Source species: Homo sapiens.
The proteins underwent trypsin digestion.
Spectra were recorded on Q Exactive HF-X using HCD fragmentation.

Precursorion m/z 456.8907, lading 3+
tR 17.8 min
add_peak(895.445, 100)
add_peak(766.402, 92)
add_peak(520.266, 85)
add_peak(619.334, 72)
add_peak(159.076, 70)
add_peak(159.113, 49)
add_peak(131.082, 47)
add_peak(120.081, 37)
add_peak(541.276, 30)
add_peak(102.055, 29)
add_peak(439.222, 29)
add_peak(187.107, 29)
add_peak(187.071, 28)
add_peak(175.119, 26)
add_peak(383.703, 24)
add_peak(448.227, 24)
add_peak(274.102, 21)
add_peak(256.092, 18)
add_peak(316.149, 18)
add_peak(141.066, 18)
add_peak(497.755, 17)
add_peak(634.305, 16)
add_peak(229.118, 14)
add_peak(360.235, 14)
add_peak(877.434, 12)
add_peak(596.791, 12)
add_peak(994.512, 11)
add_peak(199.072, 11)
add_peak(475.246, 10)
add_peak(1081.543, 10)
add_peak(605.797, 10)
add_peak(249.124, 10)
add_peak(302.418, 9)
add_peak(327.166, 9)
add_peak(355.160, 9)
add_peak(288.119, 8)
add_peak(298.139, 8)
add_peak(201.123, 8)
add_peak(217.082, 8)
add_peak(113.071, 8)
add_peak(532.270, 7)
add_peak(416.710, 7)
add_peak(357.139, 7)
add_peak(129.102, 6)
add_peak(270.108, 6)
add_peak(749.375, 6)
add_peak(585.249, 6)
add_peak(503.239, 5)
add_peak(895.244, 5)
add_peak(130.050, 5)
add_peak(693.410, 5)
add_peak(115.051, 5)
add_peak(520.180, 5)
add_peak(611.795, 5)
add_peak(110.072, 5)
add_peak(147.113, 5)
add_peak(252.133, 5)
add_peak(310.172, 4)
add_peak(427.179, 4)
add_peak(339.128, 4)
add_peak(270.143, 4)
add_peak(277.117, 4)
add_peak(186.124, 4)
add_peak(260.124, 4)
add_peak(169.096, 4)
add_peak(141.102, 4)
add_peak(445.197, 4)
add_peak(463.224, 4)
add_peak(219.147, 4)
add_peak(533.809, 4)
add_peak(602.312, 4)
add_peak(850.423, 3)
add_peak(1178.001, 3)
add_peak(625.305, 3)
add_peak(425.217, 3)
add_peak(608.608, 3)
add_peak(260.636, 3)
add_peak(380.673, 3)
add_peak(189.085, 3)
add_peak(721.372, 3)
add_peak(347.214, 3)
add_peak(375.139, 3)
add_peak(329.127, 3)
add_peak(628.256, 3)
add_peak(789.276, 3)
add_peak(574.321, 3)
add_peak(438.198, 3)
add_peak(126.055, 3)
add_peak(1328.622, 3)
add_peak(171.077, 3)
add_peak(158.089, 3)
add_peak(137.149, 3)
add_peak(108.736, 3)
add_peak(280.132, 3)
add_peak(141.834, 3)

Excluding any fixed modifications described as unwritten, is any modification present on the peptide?
Yes. On the peptide: carbamidomethylation on C9 and carbamidomethylation on K10.

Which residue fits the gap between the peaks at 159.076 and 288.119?
Delta = 129.043; match: glutamate (E) (residue mass 129.043).

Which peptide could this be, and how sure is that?
TGESVEFVC(+57.02)K(+57.02)R
P(correct): 0.90

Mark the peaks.
m/z 175.119: y_1
m/z 360.235: y_2
m/z 520.266: y_3
m/z 260.636: y_3(2+)
m/z 619.334: y_4
m/z 310.172: y_4(2+)
m/z 766.402: y_5
m/z 383.703: y_5(2+)
m/z 895.445: y_6
m/z 448.227: y_6(2+)
m/z 994.512: y_7
m/z 497.755: y_7(2+)
m/z 1081.543: y_8
m/z 541.276: y_8(2+)
m/z 605.797: y_9(2+)
m/z 634.305: y_10(2+)
m/z 159.076: b_2
m/z 288.119: b_3
m/z 503.239: y_3-17
m/z 602.312: y_4-17
m/z 749.375: y_5-17
m/z 877.434: y_6-18
m/z 439.222: y_6-18(2+)
m/z 532.270: y_8-18(2+)
m/z 596.791: y_9-18(2+)
m/z 625.305: y_10-18(2+)
m/z 141.066: b_2-18
m/z 270.108: b_3-18
m/z 357.139: b_4-18
m/z 585.249: b_6-18
m/z 131.082: a_2
m/z 260.124: a_3
m/z 159.113: internal SV-28
m/z 169.096: internal SV-18
m/z 187.071: internal GE
m/z 187.107: internal SV
m/z 199.072: internal ES-18
m/z 201.123: internal VE-28
m/z 217.082: internal ES
m/z 229.118: internal VE
m/z 249.124: internal EF-28
m/z 256.092: internal GES-18
m/z 274.102: internal GES
m/z 277.117: internal EF
m/z 298.139: internal ESV-18
m/z 316.149: internal ESV
m/z 102.055: imm E
m/z 120.081: imm F

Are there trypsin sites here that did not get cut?
The peptide contains none.

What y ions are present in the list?
y1, y2, y3, y4, y5, y6, y7, y8, y9 and y10.

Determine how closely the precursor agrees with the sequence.
The calculated m/z equals 456.8907; accordingly, the error equals -0.1 ppm.

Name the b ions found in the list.
b2 and b3.